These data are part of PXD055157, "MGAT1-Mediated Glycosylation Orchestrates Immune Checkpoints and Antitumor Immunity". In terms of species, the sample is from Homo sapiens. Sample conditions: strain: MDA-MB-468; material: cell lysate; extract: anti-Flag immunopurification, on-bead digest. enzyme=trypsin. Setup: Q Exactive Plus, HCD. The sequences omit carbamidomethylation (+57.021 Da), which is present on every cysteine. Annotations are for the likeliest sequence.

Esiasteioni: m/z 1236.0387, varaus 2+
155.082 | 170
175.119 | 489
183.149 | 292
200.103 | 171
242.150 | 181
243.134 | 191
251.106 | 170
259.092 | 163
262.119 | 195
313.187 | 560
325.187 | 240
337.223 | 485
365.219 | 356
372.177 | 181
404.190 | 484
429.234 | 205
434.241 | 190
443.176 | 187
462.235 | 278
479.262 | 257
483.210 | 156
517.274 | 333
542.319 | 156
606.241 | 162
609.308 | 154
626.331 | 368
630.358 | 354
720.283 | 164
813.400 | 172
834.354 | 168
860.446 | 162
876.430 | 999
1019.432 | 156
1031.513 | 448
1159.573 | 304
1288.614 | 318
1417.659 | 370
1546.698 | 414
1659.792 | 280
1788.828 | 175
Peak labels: 251.106 [y2 +TM]; 876.430 [y8]; 720.283 [b6]; 1019.432 [b9 +LDA]
Candidate: NPTDEYLDAMMNEAPGPINFTM (possible)
Observed mass: 2470.063 Da